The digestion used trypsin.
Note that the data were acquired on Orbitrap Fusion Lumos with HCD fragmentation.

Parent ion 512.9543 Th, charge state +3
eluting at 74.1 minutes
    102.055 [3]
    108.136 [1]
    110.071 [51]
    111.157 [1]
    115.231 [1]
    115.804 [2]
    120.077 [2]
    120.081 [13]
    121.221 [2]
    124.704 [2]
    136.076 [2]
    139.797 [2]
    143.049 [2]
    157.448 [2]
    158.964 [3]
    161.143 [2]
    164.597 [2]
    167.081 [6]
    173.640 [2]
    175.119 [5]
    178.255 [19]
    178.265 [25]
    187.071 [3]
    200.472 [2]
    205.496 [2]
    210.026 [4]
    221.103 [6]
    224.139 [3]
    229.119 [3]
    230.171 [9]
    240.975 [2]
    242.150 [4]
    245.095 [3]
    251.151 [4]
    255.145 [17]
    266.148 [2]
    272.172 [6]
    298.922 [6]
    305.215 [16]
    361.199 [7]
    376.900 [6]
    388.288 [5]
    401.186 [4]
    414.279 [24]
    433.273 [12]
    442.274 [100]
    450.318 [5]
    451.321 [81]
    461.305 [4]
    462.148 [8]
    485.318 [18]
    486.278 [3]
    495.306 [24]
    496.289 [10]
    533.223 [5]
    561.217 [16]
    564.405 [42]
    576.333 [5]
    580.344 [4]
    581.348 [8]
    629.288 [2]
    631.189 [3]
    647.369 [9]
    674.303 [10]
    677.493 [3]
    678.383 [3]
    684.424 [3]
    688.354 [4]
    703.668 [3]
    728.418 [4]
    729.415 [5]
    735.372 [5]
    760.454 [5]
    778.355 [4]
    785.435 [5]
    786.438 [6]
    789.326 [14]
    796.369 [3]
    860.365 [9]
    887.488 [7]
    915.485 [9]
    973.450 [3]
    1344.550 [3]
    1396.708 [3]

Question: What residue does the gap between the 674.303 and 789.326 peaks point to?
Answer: Gap of 115.023 observed, consistent with residue mass 115.027 for aspartate (D).

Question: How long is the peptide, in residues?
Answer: It has 11 residues.

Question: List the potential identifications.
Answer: C(+57.02)GPM(+15.99)VLDALIK(+304.21) - fairly confident / C(+57.02)GP(+15.99)MVLDALIK(+304.21) - doubtful

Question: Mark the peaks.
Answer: 451.321 (y1), 564.405 (y2), 677.493 (y3), 462.148 (b4), 561.217 (b5), 674.303 (b6), 789.326 (b7), 860.365 (b8), 973.450 (b9), 796.369 (b8-CH4SO), 533.223 (a5), 401.186 (internal GPM(+15.99)V), 305.215 (intact tag)

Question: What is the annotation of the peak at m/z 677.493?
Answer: m/z: 677.493 | Ion: y3 | Description: the last 3 residues (LIK), charge 1+

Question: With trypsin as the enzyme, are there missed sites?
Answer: No.